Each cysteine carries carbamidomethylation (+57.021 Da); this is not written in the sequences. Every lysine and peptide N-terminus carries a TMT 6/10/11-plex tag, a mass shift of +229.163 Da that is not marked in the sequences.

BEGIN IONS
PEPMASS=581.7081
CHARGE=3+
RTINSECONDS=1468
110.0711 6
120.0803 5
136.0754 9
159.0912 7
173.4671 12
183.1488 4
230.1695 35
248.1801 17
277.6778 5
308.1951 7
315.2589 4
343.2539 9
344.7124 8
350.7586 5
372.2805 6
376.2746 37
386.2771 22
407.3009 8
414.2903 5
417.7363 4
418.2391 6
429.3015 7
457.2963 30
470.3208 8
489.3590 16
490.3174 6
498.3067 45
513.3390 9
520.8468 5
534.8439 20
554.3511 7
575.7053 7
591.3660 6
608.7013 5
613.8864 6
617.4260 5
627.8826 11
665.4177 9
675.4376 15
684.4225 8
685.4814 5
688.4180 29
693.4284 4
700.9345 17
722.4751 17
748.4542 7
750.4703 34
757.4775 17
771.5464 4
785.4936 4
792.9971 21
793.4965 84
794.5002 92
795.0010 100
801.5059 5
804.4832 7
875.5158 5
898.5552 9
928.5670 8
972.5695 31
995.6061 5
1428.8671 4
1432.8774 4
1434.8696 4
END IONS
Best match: LAKPAEWLK, probability 99%
Mods: only the fixed ones
Formula: C75[13C]12H142N15[15N]3O18
Monoisotopic mass: 1742.1063 Da
Error: -2.2 ppm
Share of listed intensity explained: 29%
Observed mass: 1742.102 Da
Peak identities: {"imm W": 159.0912, "cleaved tag": 230.1695, "a1": 315.2589, "b1": 343.2539, "y1": 376.2746, "b3²⁺": 386.2771, "b2": 414.2903, "b5²⁺": 470.3208, "y2": 489.3590, "b6²⁺": 534.8439, "parent-H2O³⁺": 575.7053, "b7²⁺": 627.8826, "y7²⁺": 665.4177, "y3": 675.4376, "b8²⁺": 684.4225, "y8²⁺": 700.9345, "b3": 771.5464, "y4": 804.4832, "y5": 875.5158, "y6": 972.5695}

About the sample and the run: Organism of origin: Thermochaetoides thermophila. Experimental condition: strain: CGMCC 3.17990; material: mycelium; medium: CCM medium; time: 3 days growth; temperature: 30, 50 and 55 °C mixed in one TMT set; fraction: 7. Enzyme: trypsin. Setup: Q Exactive Plus, HCD.